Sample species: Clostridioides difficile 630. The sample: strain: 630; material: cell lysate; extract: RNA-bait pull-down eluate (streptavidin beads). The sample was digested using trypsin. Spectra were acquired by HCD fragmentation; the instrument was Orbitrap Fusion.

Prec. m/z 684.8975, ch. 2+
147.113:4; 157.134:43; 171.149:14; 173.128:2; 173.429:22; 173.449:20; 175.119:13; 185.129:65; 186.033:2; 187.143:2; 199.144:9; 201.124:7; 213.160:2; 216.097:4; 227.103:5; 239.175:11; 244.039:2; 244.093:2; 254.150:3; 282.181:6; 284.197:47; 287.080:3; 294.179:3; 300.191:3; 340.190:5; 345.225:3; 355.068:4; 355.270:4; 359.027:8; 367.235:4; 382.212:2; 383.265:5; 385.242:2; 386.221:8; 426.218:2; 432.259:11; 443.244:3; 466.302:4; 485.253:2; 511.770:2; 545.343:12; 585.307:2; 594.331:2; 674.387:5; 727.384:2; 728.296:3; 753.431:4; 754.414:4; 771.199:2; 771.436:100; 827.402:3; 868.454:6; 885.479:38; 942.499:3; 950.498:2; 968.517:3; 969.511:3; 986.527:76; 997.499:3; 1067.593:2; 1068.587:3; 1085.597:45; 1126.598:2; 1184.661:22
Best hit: AIVVTNPEISAVR - near certain, 99%
PTMs: none
Precursor mass error: +2.3 ppm
Matched intensity: 81%
Bond coverage: 10 of 12
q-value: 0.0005
From protein: Septum site-determining protein MinD (minD, Q18B12)
Location: 138-150
Organism: Clostridioides difficile
Annotation: 157.13 a2 | 171.15 VV-CO internal | 173.13 VT-CO internal | 175.12 y1 | 185.13 b2 | 199.14 VV internal | 201.12 VT internal | 213.16 IV internal | 216.10 TN internal | 227.10 PE internal | 282.18 VVT-H2O internal | 284.20 b3 | 300.19 VVT internal | 345.23 y3 | 355.27 a4 | 383.27 b4 | 386.22 y7^2 | 432.26 y4 | 443.24 y8^2 | 466.30 b5-H2O | 485.25 y9-NH3^2 | 545.34 y5 | 674.39 y6 | 753.43 y7-H2O | 754.41 y7-NH3 | 771.44 y7 | 868.45 y8-NH3 | 885.48 y8 | 968.52 y9-H2O | 986.53 y9 | 1067.59 y10-H2O | 1085.60 y10 | 1184.66 y11